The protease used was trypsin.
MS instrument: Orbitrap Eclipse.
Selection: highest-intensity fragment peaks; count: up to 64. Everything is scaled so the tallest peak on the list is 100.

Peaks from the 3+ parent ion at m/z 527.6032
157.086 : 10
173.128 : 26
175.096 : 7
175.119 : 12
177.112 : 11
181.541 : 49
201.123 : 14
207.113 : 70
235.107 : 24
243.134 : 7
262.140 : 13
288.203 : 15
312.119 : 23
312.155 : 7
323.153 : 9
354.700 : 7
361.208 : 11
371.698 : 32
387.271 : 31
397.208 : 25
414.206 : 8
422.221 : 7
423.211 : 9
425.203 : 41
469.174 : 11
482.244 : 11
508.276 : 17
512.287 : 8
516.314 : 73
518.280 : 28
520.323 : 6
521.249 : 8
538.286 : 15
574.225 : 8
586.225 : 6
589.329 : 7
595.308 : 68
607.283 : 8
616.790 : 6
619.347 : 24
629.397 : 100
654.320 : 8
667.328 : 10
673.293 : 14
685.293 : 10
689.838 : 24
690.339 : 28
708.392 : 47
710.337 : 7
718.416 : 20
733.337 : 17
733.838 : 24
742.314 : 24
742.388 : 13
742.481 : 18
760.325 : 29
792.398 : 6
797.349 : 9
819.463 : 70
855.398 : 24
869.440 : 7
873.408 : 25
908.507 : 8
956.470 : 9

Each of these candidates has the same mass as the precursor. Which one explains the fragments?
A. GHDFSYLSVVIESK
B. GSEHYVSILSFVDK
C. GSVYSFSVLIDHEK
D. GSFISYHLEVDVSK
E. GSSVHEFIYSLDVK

B, sequence GSEHYVSILSFVDK.

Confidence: high
Annotated peaks: 262.140 is y2, 361.208 is y3, 508.276 is y4, 595.308 is y5, 708.392 is y6, 354.700 is y6++, 908.507 is y8, 574.225 is b5, 673.293 is b6, 760.325 is b7, 873.408 is b8, 742.314 is b7-H2O, 855.398 is b8-H2O